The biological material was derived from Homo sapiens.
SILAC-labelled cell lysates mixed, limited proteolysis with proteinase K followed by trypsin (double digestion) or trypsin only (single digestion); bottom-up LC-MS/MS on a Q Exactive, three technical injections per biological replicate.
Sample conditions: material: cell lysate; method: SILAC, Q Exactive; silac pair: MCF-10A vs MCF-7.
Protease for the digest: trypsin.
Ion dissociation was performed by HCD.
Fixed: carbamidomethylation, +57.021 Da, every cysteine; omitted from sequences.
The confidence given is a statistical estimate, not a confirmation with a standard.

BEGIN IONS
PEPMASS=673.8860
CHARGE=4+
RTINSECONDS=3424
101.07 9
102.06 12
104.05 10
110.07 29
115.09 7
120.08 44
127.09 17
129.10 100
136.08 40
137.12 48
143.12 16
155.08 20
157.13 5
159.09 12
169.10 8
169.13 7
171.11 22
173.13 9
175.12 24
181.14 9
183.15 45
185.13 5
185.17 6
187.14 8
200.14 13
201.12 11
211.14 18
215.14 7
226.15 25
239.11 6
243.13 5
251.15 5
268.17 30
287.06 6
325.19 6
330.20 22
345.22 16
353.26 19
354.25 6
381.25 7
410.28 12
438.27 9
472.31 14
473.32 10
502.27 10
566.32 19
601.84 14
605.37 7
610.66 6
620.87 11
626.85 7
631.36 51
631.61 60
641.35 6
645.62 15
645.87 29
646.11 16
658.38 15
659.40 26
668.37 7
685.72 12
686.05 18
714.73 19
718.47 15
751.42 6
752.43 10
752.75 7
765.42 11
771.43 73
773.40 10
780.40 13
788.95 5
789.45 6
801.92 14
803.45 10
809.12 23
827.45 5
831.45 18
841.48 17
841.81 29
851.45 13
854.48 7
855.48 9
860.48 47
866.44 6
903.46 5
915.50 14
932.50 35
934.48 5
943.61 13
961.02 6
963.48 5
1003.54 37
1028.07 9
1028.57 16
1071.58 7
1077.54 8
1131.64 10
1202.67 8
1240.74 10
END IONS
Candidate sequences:
* IGPLGLSPKKVGDDIAKATGDWKGLR	near certain, 99%
PTMs: none; Chemical formula: C121H202N34O35; Calculated mass: 2691.5072 Da; Matched intensity: 55%; Cleavages seen: 21 of 25; From protein: Large ribosomal subunit protein uL11 (RPL12, P30050); Protein positions: 32-57; Taxon: Homo sapiens; Order not fixed by the main ion series: P8-K9, G20-D21, G24-L25
Annotation:
  143.12 a2
  159.09 W immonium
  171.11 b2
  175.12 y1
  268.17 b3
  325.19 int. GPLG
  330.20 y5(2+)
  345.22 y3
  353.26 a4
  354.25 int. PKK
  381.25 b4
  410.28 a5
  438.27 b5
  473.32 y4
  502.27 y9(2+)
  566.32 y10(2+)
  601.84 y11(2+)
  610.66 y17(3+)
  631.36 y24(4+)
  631.61 y24(4+) isotope
  645.62 y25(4+)
  645.87 y25(4+) isotope
  646.11 y25(4+) 2nd isotope
  658.38 y12(2+)
  659.40 y5
  685.72 y19(3+)
  686.05 y19(3+) isotope
  714.73 y20(3+)
  752.43 y21(3+)
  771.43 y22(3+)
  773.40 y14(2+)
  801.92 y15(2+)
  809.12 y23(3+)
  831.45 y7
  841.48 y24(3+)
  841.81 y24(3+) isotope
  851.45 y16(2+)
  860.48 y25(3+)
  915.50 y17(2+)
  932.50 y8
  1003.54 y9
  1028.07 y19(2+)
  1028.57 y19(2+) isotope
  1071.58 y20(2+)
  1131.64 y10
  1202.67 y11
Probably co-isolated: KAGNFYVPAEPKLAFVIR, charge 3, m/z 674.05; its peaks: b2 200.14, y5 605.37, y6 718.47, b7 780.40, y8 943.61, b10 1077.54, y11 1240.74